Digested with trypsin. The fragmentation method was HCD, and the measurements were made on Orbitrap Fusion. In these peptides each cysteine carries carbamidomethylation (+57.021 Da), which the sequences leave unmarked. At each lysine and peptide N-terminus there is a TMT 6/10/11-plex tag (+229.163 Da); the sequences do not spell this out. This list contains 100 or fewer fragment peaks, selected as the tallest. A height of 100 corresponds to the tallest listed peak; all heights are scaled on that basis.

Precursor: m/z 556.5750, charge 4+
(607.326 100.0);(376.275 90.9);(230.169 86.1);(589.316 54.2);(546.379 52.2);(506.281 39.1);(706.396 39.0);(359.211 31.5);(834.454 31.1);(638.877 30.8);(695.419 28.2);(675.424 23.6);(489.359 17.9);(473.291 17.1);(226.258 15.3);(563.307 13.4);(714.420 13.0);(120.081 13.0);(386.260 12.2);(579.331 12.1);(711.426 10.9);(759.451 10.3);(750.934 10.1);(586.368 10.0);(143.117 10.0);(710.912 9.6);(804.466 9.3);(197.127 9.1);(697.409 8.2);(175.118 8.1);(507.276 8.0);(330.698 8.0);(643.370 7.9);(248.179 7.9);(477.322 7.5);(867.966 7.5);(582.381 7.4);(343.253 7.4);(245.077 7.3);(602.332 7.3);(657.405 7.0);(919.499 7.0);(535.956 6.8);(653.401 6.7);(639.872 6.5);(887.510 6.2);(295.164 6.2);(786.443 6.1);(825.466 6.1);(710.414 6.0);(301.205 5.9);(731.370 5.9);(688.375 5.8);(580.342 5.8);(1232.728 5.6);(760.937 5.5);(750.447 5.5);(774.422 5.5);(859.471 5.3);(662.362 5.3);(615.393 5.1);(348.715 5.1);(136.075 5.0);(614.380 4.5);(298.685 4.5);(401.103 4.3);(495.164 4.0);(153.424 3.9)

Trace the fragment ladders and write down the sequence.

Precursor m/z 556.5750 at 4+ works out to 2222.271 Da neutral mass.

Reading from the C-terminal end, the y series starts at water plus a proton (19.018):
y1 376.275: +357.257 = K(+229.16)
y2 489.359: +113.084 = L/I
y3 546.379: +57.020 = G
y4 675.424: +129.045 = E
y5 804.466: +129.042 = E
y6 919.499: +115.033 = D
Last y ion to whole peptide (MH+): 1303.78 = an unresolved gap

The b ladder begins at 1.007 (a proton) and is read from the N-terminus:
b1 359.211: +358.204 = E with the terminal +229.16
b2 506.281: +147.070 = F
b3 607.326: +101.045 = T
b4 706.396: +99.070 = V
b5 834.454: +128.058 = Q

Between the cleavages of b 834.454 and y 919.499, by the precursor mass: 470.33 = a gap consistent with K(+229.16) + L/I

Together the steps give EFTVQ[470.33 Da]DEEGLK, with each open stretch written as its mass. L = Leu or Ile.

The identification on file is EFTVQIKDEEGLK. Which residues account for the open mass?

470.33: IK(+229.16), 470.342 by calculation
Calculated mass 2222.277 Da; observed 2222.271 Da.

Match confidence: near certain, 99%
Peaks accounted for:
607.326 b3+
376.275 y1+
230.169 whole tag
589.316 b3-H2O+
546.379 y3+
506.281 b2+
706.396 b4+
359.211 b1+
834.454 b5+
638.877 y7++
695.419 y8++
675.424 y4+
489.359 y2+
473.291 internal KD
120.081 Imm-F
579.331 a3+
759.451 y9++
750.934 y9-NH3++
710.912 b8++ iso1
804.466 y5+
867.966 b11++
245.077 internal DE
602.332 internal KDE
657.405 y4-H2O+
919.499 y6+
710.414 b8++
731.370 internal KDEE
750.447 y9-H2O++